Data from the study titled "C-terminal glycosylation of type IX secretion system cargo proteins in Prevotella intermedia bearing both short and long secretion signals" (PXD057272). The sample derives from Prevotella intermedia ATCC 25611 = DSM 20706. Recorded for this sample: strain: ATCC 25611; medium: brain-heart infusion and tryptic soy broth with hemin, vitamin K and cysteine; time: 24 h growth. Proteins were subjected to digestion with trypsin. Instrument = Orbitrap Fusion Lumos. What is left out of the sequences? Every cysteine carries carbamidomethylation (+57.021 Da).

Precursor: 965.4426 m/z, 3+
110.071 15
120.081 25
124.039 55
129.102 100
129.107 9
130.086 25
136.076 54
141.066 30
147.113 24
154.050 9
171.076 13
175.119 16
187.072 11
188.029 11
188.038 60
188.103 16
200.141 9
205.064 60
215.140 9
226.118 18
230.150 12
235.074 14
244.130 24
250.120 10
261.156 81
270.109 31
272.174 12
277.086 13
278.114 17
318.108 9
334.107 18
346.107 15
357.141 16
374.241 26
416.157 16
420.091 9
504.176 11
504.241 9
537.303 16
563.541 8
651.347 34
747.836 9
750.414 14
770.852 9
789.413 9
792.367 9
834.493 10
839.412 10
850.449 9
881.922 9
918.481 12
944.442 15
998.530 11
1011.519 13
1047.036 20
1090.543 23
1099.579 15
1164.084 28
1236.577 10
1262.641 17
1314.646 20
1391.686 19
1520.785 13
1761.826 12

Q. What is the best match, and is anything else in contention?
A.
1. GM(ox)ESM(ox)FSAGESTKKEYTTFVNYINK, 99%

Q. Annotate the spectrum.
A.
m/z 120.081: immonium F
m/z 129.102: y1-H2O
m/z 130.086: y1-NH3
m/z 136.076: immonium Y
m/z 141.066: b2-CH4SO
m/z 147.113: y1
m/z 187.072: internal-GE
m/z 205.064: b2
m/z 230.150: internal-TK
m/z 235.074: internal-SM(ox)
m/z 244.130: y2-NH3
m/z 250.120: internal-NY-CO
m/z 261.156: y2
m/z 270.109: b3-CH4SO
m/z 277.086: internal-M(ox)E
m/z 278.114: internal-NY
m/z 334.107: b3
m/z 357.141: b4-CH4SO
m/z 374.241: y3
m/z 504.176: b5-CH4SO
m/z 537.303: y4
m/z 651.347: y5
m/z 750.414: y6
m/z 918.481: y15 2+
m/z 998.530: y8
m/z 1011.519: y17 2+
m/z 1047.036: y18 2+
m/z 1090.543: y19 2+
m/z 1099.579: y9
m/z 1164.084: y20 2+
m/z 1262.641: y10
m/z 1391.686: y11

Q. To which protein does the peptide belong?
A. ATP-dependent zinc metalloprotease FtsH (ftsH, A0A2G9IGA4), residues 36 to 60.

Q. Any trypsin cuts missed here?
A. 2; cleavage was missed after K13 and K14.

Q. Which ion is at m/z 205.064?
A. The ion b2 accounts for m/z 205.064: the first 2 residues (GM), charge 1+.

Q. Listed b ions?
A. b2 and b3.